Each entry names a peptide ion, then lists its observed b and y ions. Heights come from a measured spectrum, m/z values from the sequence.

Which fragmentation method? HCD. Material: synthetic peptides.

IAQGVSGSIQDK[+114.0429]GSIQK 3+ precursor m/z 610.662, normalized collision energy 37
[147.113, 400] y1,
[185.128, 509] b2,
[275.171, 430] y2,
[313.187, 130] b3,
[370.208, 110] b4,
[388.255, 200] y3,
[445.241, 40] y7^2,
[475.287, 240] y4,
[509.270, 40] y8^2,
[532.309, 789] y5,
[565.812, 40] y9^2,
[609.328, 100] y10^2,
[681.355, 160] y12^2,
[730.889, 50] y13^2,
[774.447, 679] y6,
[889.474, 999] y7,
[1017.532, 749] y8,
[1130.616, 290] y9,
[1217.648, 140] y10,
[1274.670, 200] y11,
[1361.702, 470] y12,
[1517.792, 50] y14

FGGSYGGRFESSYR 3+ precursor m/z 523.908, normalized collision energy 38
[175.119, 330] y1,
[205.097, 210] b2,
[262.119, 60] b3,
[338.182, 20] y2,
[425.214, 40] y3,
[501.244, 40] y8^2,
[512.246, 170] y4,
[529.754, 230] y9^2,
[611.286, 170] y10^2,
[641.289, 70] y5,
[654.802, 110] y11^2,
[683.313, 400] y12^2,
[711.823, 999] y13^2,
[788.357, 150] y6

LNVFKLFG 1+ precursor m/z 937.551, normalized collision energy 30
[223.108, 30] y2,
[228.134, 529] b2,
[327.203, 619] b3,
[336.192, 30] y3,
[464.287, 330] y4,
[474.271, 400] b4,
[602.366, 130] b5,
[611.355, 160] y5,
[715.450, 999] b6,
[862.519, 240] b7

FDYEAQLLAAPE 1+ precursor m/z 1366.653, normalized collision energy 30
[245.113, 350] y2,
[263.103, 180] b2,
[426.166, 320] b3,
[555.209, 529] b4,
[626.246, 739] b5,
[754.304, 619] b6,
[867.388, 999] b7,
[980.472, 300] b8,
[1051.510, 290] b9,
[1122.547, 100] b10

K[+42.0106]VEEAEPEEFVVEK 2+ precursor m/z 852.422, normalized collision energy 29
[147.113, 70] y1,
[270.181, 839] b2,
[276.155, 130] y2,
[375.224, 220] y3,
[399.224, 390] b3,
[474.292, 150] y4,
[488.753, 30] y8^2,
[528.266, 190] b4,
[599.304, 130] b5,
[621.361, 170] y5,
[728.346, 140] b6,
[750.403, 110] y6,
[879.446, 30] y7,
[976.499, 999] y8,
[1083.484, 40] b9,
[1105.541, 270] y9,
[1176.578, 340] y10,
[1230.552, 10] b10,
[1305.621, 190] y11,
[1434.663, 500] y12,
[1533.732, 60] y13

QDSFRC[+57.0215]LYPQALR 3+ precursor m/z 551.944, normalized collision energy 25
[175.119, 30] y1,
[244.093, 40] b2,
[292.679, 380] y5^2,
[359.240, 40] y3,
[374.211, 50] y6^2,
[397.666, 30] b6^2,
[454.208, 100] b7^2,
[487.299, 70] y4,
[535.740, 70] b8^2,
[584.352, 999] y5,
[588.819, 20] y9^2,
[662.353, 30] y10^2,
[705.869, 210] y11^2,
[747.415, 80] y6,
[763.383, 110] y12^2,
[794.325, 10] b6,
[907.409, 70] b7,
[1070.472, 60] b8

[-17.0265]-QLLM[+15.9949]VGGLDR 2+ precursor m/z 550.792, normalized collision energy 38
[175.119, 390] y1,
[225.123, 30] b2,
[290.146, 70] y2,
[338.207, 569] b3,
[403.230, 40] y3,
[460.251, 150] y4,
[485.243, 160] b4,
[517.273, 999] y5,
[616.341, 709] y6,
[763.377, 100] y7,
[876.461, 10] y8

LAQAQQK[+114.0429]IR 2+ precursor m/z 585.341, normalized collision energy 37
[175.119, 599] y1,
[185.128, 200] b2,
[288.203, 200] y2,
[313.187, 160] b3,
[530.341, 260] y3,
[658.399, 420] y4,
[786.458, 490] y5,
[857.495, 999] y6,
[985.554, 330] y7,
[1056.591, 150] y8

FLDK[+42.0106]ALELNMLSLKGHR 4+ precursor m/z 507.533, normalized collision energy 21
[261.160, 20] b2,
[309.168, 110] b5^2,
[349.209, 20] y6^2,
[365.710, 60] b6^2,
[369.199, 10] y3,
[390.225, 120] y10^3,
[405.751, 100] y7^2,
[430.232, 80] b7^2,
[433.240, 20] y11^3,
[470.934, 90] y12^3,
[471.271, 220] y8^2,
[528.293, 909] y9^2,
[546.292, 130] b4,
[551.315, 60] y14^3,
[584.835, 999] y10^2,
[589.658, 90] y15^3,
[617.329, 589] b5,
[618.338, 130] b16^3,
[649.356, 919] y11^2,
[697.410, 20] y6,
[705.898, 170] y12^2,
[730.413, 200] b6,
[741.417, 30] y13^2,
[810.494, 20] y7,
[859.456, 220] b7